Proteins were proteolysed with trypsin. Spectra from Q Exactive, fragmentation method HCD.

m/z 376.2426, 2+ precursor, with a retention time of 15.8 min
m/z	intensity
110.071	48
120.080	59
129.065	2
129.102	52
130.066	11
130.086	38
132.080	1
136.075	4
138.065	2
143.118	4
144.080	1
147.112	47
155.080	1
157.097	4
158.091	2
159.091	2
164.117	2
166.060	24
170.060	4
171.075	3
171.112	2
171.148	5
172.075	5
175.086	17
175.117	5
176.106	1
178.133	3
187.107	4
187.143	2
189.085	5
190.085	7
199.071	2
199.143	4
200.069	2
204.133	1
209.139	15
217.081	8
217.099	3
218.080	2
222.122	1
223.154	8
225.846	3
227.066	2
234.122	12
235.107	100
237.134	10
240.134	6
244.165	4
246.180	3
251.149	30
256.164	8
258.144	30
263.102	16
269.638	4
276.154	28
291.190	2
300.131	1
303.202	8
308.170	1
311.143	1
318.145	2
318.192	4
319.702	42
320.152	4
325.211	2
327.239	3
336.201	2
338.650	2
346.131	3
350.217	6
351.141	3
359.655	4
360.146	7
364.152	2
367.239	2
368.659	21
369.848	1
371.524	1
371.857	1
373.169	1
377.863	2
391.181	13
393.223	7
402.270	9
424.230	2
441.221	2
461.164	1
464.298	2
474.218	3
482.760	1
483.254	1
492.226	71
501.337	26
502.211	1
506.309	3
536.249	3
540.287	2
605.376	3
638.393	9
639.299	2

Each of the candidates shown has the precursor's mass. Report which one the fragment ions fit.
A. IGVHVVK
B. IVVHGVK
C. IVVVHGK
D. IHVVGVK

D
Matching the b and y ions to the spectrum gives 8 for A, 7 for B, 5 for C and 11 for D.

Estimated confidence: confident
What each peak is:
m/z 147.11: y1
m/z 246.18: y2
m/z 303.20: y3
m/z 402.27: y4
m/z 501.34: y5
m/z 638.39: y6
m/z 319.70: y6++
m/z 251.15: b2
m/z 350.22: b3
m/z 506.31: b5
m/z 605.38: b6
m/z 129.10: y1-H2O
m/z 130.09: y1-NH3
m/z 223.15: a2
m/z 367.24: precursor-H2O++
m/z 256.16: internal VVG
m/z 336.20: internal HVV
m/z 393.22: internal HVVG
m/z 110.07: Imm-H